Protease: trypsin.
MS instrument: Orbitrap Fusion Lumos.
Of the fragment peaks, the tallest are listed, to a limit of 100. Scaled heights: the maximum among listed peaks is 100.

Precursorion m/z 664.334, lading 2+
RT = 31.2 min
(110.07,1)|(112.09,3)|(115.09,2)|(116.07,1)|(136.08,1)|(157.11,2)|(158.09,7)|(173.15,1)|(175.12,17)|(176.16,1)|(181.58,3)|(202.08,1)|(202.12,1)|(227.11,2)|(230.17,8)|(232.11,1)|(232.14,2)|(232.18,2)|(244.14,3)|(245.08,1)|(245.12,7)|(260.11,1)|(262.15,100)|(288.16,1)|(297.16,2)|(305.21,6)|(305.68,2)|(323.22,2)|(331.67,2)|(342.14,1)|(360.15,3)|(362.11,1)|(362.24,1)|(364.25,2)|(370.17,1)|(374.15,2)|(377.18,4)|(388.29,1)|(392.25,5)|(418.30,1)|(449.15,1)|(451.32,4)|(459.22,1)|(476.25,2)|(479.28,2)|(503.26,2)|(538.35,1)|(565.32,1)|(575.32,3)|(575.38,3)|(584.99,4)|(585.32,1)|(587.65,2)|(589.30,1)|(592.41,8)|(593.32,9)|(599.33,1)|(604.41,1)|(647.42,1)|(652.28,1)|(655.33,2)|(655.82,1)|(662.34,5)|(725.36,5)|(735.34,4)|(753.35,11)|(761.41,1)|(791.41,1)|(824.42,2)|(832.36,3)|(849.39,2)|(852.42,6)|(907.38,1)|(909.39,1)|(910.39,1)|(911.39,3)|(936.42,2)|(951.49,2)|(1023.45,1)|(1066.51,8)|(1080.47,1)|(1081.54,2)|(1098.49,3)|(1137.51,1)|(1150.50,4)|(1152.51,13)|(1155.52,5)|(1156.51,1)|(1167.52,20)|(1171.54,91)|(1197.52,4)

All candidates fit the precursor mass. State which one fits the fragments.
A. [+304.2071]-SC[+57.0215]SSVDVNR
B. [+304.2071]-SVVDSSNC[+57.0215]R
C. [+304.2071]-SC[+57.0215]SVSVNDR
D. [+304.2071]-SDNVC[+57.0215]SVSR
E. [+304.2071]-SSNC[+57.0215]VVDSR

E ([+304.2071]-SSNC[+57.0215]VVDSR). A count of matched b and y ions gives 4 for A, 3 for B, 4 for C, 5 for D and 16 for E.

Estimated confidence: 99%
Marked peaks: 175.12 [y1 +R], 262.15 [y2 +S], 377.18 [y3 +D], 476.25 [y4 +V], 575.32 [y5 +V], 288.16 [y5++], 735.34 [y6 +C[+57.0215]], 849.39 [y7 +N], 936.42 [y8 +S], 392.25 [b1 +[+304.2071]-S], 479.28 [b2 +S], 593.32 [b3 +N], 753.35 [b4 +C[+57.0215]], 852.42 [b5 +V], 951.49 [b6 +V], 1066.51 [b7 +D], 157.11 [y1-H2O], 158.09 [y1-NH3], 244.14 [y2-H2O], 245.12 [y2-NH3], 360.15 [y3-NH3], 459.22 [y4-NH3], 832.36 [y7-NH3], 364.25 [a1], 565.32 [a3], 725.36 [a4], 824.42 [a5], 655.33 [parent-H2O++], 655.82 [parent-NH3++], 202.08 [internal SN], 232.11 [internal C[+57.0215]V-CO], 260.11 [internal C[+57.0215]V], 362.11 [internal SNC[+57.0215]], 374.15 [internal NC[+57.0215]V], 112.09 [imm R-NH3], 305.21 [tag ion]